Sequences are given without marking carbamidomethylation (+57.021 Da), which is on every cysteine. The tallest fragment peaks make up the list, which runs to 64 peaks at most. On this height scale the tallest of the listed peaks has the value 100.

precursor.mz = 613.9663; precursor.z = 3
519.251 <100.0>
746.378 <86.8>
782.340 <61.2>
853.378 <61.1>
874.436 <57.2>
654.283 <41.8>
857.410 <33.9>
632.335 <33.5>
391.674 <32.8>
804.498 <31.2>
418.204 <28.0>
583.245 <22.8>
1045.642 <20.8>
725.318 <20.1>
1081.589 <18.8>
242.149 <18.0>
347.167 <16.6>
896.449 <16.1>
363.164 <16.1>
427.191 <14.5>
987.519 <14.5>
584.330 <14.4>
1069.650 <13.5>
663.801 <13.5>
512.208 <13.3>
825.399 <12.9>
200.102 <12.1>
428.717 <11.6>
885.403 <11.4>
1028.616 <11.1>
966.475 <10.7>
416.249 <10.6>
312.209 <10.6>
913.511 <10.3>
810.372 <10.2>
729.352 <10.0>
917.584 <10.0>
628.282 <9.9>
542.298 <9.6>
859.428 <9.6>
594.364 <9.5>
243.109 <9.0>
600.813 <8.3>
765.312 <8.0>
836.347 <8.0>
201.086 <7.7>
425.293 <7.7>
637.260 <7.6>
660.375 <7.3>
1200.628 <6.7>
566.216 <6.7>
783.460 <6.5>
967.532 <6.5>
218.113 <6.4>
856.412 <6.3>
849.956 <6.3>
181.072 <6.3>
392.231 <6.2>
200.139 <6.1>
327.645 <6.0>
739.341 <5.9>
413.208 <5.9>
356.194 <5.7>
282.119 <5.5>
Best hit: [Carbamyl]-HTTEAAAGALQNITAGDR
Estimated confidence: 0.99
Calculated mass: 1838.8871 Da; Intensity explained: 66%; Backbone bonds with an ion: 14 of 17; From protein: Plakophilin-3 (PKP3, Q9Y446); Residues: 623-640; Neutral mass: 1838.877 Da; Residues the ladder does not order: T3-E4, G16-R18
Annotation: 347.17 = y3; 418.20 = y4; 519.25 = y5; 632.34 = y6; 746.38 = y7; 874.44 = y8; 987.52 = y9; 181.07 = b1; 282.12 = b2; 512.21 = b4; 583.25 = b5; 654.28 = b6; 327.65 = b6(2+); 725.32 = b7; 363.16 = b7(2+); 782.34 = b8; 391.67 = b8(2+); 853.38 = b9; 427.19 = b9(2+); 729.35 = y7-NH3; 857.41 = y8-NH3; 428.72 = y8-H2O(2+); 200.10 = internal AAG; 201.09 = internal EA; 242.15 = internal LQ; 243.11 = internal QN; 356.19 = internal LQN

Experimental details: This one is from Homo sapiens. Conditions of this sample: strain: BT-474; material: cultured breast cancer cells; extract: full proteome, hydrophilic strong anion exchange fractionation; fraction: 7. Digested with trypsin. Fragmentation = HCD.